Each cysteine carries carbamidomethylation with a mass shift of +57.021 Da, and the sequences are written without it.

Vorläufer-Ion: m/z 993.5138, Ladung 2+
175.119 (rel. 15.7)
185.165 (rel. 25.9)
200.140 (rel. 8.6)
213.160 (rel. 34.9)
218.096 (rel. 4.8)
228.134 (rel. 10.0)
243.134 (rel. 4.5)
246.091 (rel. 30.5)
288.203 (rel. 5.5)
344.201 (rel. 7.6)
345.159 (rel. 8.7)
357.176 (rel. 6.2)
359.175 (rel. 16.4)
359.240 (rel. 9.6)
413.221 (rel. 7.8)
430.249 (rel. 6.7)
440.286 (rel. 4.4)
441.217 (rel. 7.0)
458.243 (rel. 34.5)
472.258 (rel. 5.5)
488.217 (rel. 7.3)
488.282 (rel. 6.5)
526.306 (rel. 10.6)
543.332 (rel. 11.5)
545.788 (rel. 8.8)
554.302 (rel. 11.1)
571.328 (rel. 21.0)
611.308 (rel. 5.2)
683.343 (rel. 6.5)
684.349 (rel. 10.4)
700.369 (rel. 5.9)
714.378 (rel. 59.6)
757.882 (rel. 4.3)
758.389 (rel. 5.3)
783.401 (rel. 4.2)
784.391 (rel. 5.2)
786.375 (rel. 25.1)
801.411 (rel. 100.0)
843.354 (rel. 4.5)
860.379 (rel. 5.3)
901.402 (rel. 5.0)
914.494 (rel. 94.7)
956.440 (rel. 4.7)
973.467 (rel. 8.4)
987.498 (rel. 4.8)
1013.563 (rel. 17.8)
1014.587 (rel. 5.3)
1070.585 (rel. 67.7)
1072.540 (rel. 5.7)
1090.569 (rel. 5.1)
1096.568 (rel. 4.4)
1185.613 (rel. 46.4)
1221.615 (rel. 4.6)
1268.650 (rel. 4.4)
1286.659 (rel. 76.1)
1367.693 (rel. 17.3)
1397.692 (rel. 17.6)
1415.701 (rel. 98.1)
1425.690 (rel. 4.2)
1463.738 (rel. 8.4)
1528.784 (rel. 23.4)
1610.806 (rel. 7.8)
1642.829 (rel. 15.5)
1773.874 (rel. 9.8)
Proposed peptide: LVMNIETDGVISPEEAIR
P(correct): 0.99
Not ruled out: none in contention
Mods: none
Molecular formula: C85H144N22O30S
Monoisotopic mass: 1985.0139 Da
Error: -0.5 ppm
Intensity explained: 85%
Bond coverage: 15 of 17
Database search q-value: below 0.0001
Neutral mass: 1985.013 Da
Peaks accounted for: y1 = 175.119; a2 = 185.165; int. NI-28 = 200.140; b2 = 213.160; int. MN-28 = 218.096; int. NI = 228.134; int. IE = 243.134; int. MN = 246.091; y2 = 288.203; b3 = 344.201; int. VMN = 345.159; int. NIE = 357.176; int. MNI = 359.175; y3 = 359.240; a4 = 430.249; b4-17 = 441.217; b4 = 458.243; int. MNIE = 488.217; y4 = 488.282; a5 = 543.332; b5-17 = 554.302; b5 = 571.328; b6-17 = 683.343; b6 = 700.369; y6 = 714.378; b7-18 = 783.401; b7-17 = 784.391; b7 = 801.411; y8 = 914.494; b9-17 = 956.440; b9 = 973.467; y9 = 1013.563; y10 = 1070.585; b10 = 1072.540; b11 = 1185.613; y12-18 = 1268.650; y12 = 1286.659; y13-18 = 1397.692; y13 = 1415.701; y14 = 1528.784; y15 = 1642.829; y16 = 1773.874

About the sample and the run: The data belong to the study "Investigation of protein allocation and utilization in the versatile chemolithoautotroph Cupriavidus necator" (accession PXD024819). Material from Cupriavidus necator H16 was analysed. Conditions of this sample: strain: H16 (DSM 428); genome: GCA_000009285.2; material: whole cells; setting: chemostat steady state; medium: minimal medium, ammonium limitation (fructose carbon source); dilution rate: 0.20 per hour. Digested with trypsin. Instrument: Q Exactive HF (fragmentation by HCD).